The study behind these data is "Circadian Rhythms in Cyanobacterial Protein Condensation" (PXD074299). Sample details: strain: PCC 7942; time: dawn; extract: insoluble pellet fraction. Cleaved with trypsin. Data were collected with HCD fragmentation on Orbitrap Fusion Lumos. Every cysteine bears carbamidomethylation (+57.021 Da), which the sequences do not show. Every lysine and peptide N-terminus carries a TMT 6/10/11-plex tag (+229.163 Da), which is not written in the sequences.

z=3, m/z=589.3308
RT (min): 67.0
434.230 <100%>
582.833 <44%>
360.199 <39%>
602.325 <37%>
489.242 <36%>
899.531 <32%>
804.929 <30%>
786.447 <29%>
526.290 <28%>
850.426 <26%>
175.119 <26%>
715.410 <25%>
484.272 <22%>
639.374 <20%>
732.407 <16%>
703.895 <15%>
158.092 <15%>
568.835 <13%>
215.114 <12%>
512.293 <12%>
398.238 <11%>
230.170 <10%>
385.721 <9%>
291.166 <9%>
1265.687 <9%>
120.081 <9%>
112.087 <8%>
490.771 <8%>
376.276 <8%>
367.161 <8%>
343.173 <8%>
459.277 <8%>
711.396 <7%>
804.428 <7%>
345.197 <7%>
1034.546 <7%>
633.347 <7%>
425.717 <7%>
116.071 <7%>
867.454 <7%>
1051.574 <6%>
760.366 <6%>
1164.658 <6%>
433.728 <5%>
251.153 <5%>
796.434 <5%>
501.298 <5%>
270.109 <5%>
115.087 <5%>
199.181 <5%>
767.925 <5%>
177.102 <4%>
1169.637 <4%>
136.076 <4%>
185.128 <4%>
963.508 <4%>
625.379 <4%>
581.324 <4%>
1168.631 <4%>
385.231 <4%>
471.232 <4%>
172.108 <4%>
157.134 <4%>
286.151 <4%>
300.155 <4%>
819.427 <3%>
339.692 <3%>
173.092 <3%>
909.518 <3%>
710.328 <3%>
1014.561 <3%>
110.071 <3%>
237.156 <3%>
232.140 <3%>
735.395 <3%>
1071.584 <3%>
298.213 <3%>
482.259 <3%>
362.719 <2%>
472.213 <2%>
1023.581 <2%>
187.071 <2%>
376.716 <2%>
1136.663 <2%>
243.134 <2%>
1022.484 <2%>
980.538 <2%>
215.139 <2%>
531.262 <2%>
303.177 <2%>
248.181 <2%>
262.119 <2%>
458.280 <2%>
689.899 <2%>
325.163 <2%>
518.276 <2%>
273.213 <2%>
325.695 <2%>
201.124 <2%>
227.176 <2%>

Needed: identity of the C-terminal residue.
Arginine, R.

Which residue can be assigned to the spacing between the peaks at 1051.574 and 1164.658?
Measured gap 113.084 versus residue mass 113.084: a match to leucine or isoleucine (L/I).

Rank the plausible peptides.
DRPPGDIALIEGAGR
ID confidence: high

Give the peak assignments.
Imm-R-NH3 112.087, int(IA-CO) 157.134, y1-NH3 158.092, y1 175.119, int(IA) 185.128, int(EG) 187.071, int(LI-CO) 199.181, y2-NH3 215.114, int(IE-CO) 215.139, int(LI) 227.176, tag ion 230.170, y2 232.140, int(IE) 243.134, b2++ 251.153, int(PGD) 270.109, y3-NH3 286.151, b3-NH3++ 291.166, int(IAL) 298.213, int(DIA) 300.155, y3 303.177, b4-NH3++ 339.692, y4-NH3 343.173, b1 345.197, y4 360.199, int(PPGD) 367.161, b5++ 376.716, b6-NH3++ 425.717, b6++ 434.230, y5-H2O 471.232, y5-NH3 472.213, b7-NH3++ 482.259, b2-NH3 484.272, y5 489.242, b7++ 490.771, b2 501.298, b8++ 526.290, b3-NH3 581.324, b9++ 582.833, y6 602.325, y13++ 633.347, b10++ 639.374, b11++ 703.895, y14++ 711.396, y7 715.410, b12++ 732.407, b5-NH3 735.395, b13++ 767.925, y8 786.447, b14++ 796.434, b6-NH3 850.426, b6 867.454, y9 899.531, b7-NH3 963.508, b7 980.538, y10 1014.561, a8 1023.581, b8-NH3 1034.546, b8 1051.574, y11 1071.584, a9 1136.663, b9 1164.658, y12 1168.631, y12 isotope 1169.637, y13 1265.687

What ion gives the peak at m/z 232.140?
The peak at m/z 232.140 is y2: the last 2 residues (GR), charge 1+.

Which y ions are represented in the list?
y1, y2, y3, y4, y5, y6, y7, y8, y9, y10, y11, y12, y13 and y14.